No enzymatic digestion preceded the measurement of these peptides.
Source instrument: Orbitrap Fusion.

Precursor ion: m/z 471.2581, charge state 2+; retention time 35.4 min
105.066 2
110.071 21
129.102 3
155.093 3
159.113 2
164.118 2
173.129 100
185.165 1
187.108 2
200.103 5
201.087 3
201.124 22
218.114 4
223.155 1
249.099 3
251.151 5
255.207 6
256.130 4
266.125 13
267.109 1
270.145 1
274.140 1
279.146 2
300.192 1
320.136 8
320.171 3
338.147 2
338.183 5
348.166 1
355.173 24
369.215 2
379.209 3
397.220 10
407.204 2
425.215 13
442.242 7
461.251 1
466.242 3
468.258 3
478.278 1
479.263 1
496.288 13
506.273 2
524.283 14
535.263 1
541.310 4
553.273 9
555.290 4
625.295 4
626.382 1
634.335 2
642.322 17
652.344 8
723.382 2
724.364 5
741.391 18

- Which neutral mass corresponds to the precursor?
  It is 940.502 Da, since (m/z − 1.00728) × 2 gives that value.

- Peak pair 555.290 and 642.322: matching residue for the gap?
  The interval measures 87.032 and matches serine (S), residue mass 87.032.

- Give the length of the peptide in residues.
  9 residues.

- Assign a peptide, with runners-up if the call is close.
  1. SIVSSLHQA	confident, 99%

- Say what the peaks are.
  y(2) at 218.114, y(3) at 355.173, y(4) at 468.258, y(5) at 555.290, y(6) at 642.322, y(7) at 741.391, b(2) at 201.124, b(3) at 300.192, y(2)-H2O at 200.103, y(2)-NH3 at 201.087, y(3)-NH3 at 338.147, y(6)-NH3 at 625.295, y(7)-H2O at 723.382, y(7)-NH3 at 724.364, b(4)-H2O at 369.215, a(2) at 173.129, VS-CO internal at 159.113, VS internal at 187.108, LH-CO internal at 223.155, LH internal at 251.151, VSS-H2O internal at 256.130, HQ internal at 266.125, VSS internal at 274.140, SLH-H2O internal at 320.171, SLH internal at 338.183, LHQ internal at 379.209, SSLH internal at 425.215, SLHQ internal at 466.242, immonium H at 110.071